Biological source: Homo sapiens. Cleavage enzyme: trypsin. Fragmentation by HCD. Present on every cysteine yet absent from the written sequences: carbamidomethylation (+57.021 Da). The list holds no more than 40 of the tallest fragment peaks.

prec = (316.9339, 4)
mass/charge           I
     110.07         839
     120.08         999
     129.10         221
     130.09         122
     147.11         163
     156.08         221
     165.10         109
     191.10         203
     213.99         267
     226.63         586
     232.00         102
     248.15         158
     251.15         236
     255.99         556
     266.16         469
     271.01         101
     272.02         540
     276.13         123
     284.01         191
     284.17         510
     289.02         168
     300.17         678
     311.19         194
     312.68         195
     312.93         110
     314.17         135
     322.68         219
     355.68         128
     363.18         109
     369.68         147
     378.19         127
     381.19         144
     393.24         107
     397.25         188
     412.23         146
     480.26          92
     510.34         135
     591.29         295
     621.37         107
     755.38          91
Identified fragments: {"147.11": "y1", "284.17": "y2", "397.25": "y3", "510.34": "y4", "393.24": "y6(2+)", "266.16": "b2", "381.19": "b3", "191.10": "b3(2+)", "480.26": "b4", "314.17": "b5(2+)", "755.38": "b6", "378.19": "b6(2+)", "129.10": "y1-H2O", "130.09": "y1-NH3", "621.37": "y5-NH3", "311.19": "y5-NH3(2+)", "248.15": "b2-H2O", "363.18": "b3-H2O", "369.68": "b6-NH3(2+)", "312.68": "precursor-NH3(4+)", "251.15": "int IH", "276.13": "int FQ", "110.07": "imm H", "120.08": "imm F", "312.93": "precursor-NH3(4+) 13C"}
Assignment: HKDVFQLIHK
Est. probability: 99%
Modified residues: none
Formula: C59H93N17O14
Matched intensity: 58%
From protein: Vacuolar protein sorting-associated protein 41 homolog (VPS41, P49754)
Position in protein: 536-545
Order not fixed by the main ion series: H1-K2